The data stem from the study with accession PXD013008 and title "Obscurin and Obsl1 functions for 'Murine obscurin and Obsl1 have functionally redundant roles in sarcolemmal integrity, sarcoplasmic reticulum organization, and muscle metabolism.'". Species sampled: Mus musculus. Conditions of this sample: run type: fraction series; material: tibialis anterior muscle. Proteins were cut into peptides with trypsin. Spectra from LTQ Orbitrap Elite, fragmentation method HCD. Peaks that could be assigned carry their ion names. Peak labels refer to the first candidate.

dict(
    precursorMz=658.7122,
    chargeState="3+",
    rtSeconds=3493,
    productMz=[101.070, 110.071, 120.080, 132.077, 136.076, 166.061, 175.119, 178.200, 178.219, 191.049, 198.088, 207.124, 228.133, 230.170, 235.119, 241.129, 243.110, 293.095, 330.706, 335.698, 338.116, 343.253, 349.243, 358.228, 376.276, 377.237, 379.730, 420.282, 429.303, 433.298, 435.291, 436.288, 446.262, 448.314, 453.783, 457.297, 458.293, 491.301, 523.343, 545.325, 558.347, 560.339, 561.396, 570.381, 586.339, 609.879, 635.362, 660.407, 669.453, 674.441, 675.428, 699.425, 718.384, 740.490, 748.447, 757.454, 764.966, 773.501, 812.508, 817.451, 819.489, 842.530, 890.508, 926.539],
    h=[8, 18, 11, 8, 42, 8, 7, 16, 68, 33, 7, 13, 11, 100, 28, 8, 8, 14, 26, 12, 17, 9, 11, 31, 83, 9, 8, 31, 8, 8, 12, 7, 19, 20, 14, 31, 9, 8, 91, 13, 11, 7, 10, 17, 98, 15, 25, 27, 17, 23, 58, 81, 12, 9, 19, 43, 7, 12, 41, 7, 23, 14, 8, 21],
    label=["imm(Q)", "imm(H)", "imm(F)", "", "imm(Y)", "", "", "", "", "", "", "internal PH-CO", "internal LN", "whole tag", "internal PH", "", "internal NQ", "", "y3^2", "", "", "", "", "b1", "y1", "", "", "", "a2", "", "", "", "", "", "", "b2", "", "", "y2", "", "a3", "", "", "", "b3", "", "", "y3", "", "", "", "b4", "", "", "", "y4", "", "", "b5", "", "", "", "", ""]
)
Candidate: (tmt)-QVEILNQYPHFK(tmt) 0.99
Modified residues: a TMT 6/10/11-plex tag on the N-terminus and a TMT 6/10/11-plex tag on K12
Calculated mass: 1973.1140 Da
Matched intensity: 54%
Cleavages seen: 9 of 11
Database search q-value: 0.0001
Source protein: Epoxide hydrolase 1 (Ephx1, Q9D379)
Protein positions: 106-117
Species: Mus musculus
Observed mass: 1973.115 Da
Stretches of unproven order: N6-Y8